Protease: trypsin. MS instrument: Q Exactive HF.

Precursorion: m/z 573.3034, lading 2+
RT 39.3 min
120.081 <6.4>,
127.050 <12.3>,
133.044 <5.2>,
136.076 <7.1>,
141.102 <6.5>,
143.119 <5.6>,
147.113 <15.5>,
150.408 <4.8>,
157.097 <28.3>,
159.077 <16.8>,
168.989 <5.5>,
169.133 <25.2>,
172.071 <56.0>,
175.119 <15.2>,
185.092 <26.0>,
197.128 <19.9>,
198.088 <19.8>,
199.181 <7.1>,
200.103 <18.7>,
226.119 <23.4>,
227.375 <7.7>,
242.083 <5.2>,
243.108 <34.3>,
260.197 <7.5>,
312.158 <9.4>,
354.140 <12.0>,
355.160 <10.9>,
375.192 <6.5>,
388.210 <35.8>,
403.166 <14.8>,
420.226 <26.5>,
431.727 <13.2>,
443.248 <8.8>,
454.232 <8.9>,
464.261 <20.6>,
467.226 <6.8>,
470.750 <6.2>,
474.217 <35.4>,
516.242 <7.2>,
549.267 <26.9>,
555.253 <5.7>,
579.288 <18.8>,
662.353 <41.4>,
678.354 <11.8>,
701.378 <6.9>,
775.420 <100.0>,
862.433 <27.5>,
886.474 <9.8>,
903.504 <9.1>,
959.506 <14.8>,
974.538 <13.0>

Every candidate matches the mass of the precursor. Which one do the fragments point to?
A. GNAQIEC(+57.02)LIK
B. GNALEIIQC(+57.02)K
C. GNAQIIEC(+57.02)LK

Option C. Totals of matched b and y ions: 7 for A, 5 for B and 9 for C.

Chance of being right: 99%
Explained peaks: immonium C(cam) 133.04; y(1)+ 147.11; b(2)+ 172.07; b(3)+ 243.11; y(2)+ 260.20; b(4)-NH3+ 354.14; internal IEC(+57.02) 403.17; y(3)+ 420.23; y(7)-H2O++ 443.25; b(5)-NH3+ 467.23; y(4)+ 549.27; y(5)+ 662.35; y(7)-NH3+ 886.47; y(7)+ 903.50; y(8)+ 974.54